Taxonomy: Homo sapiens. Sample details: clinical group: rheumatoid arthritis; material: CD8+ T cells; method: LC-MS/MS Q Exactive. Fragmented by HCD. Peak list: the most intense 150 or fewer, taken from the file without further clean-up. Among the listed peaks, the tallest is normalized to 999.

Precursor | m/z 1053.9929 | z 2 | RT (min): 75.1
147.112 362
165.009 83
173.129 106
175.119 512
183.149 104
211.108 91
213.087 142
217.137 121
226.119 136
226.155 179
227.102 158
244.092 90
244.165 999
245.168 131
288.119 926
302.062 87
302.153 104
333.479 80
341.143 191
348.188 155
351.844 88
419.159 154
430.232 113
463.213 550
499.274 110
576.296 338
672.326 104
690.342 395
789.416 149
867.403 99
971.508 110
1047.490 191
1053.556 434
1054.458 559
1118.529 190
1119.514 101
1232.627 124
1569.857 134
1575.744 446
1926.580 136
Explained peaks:
| m/z | ion |
|---|---|
| 147.112 | y1 |
| 288.119 | b3 |
| 302.153 | MLG internal |
| 348.188 | y4 |
| 419.159 | b4 |
| 463.213 | y5 |
| 576.296 | y6 |
| 672.326 | y7-H2O |
| 690.342 | y7 |
| 789.416 | y8 |
| 1047.490 | y10 |
| 1118.529 | y11 |
| 1575.744 | y16 |
Proposed peptides:
1) TADMLGSAELAEEVNLN(deam)GSGK [99%]
Modifications: deamidation on N17 | Formula: C86H143N23O36S | Calculated mass: 2105.9787 Da | Share of listed intensity explained: 44% | Backbone bonds with an ion: 11 of 20 | From protein: T-complex protein 1 subunit delta (CCT4, P50991) | Protein positions: 352-372 | Organism: Homo sapiens | Neutral mass: 2105.971 Da | Order taken from the database: T1-D3, G6-L10, G18-G20